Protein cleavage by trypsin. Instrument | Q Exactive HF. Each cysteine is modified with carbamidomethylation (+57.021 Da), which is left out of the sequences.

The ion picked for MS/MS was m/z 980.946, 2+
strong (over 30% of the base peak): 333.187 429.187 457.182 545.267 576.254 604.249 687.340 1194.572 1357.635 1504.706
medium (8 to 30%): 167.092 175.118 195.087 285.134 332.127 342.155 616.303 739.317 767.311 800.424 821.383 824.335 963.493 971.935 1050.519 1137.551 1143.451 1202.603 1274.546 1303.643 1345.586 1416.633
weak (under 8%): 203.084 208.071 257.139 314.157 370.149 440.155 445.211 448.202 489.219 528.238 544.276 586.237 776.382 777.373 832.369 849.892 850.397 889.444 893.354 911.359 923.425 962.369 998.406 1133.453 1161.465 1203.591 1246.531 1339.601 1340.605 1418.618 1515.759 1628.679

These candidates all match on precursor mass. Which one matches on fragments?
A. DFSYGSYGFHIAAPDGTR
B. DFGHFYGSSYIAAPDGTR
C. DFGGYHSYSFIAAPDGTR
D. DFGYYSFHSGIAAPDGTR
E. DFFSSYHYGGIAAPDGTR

DFGHFYGSSYIAAPDGTR, labeled B. b and y ion matches: 13 for A, 24 for B, 14 for C, 14 for D and 13 for E.

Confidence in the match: almost certain
Fragment matches:
167.09,int(GH-28)
175.12,y1
195.09,int(GH)
257.14,int(HF-28)
285.13,int(HF)
333.19,y3
342.16,int(FGH)
429.19,a4
457.18,b4
528.24,y5-17
545.27,y5
576.25,a5
586.24,b5-18
604.25,b5
616.30,y6
687.34,y7
739.32,a6
767.31,b6
800.42,y8
821.38,y15^2
824.34,b7
849.89,y16^2
850.40,y16^2 M+1
893.35,b8-18
911.36,b8
923.43,y17^2
963.49,y9
971.94,prec-18^2
998.41,b9
1050.52,y10
1137.55,y11
1143.45,b10-18
1161.47,b10
1194.57,y12
1274.55,b11
1340.61,y13-17
1345.59,b12
1357.64,y13
1504.71,y14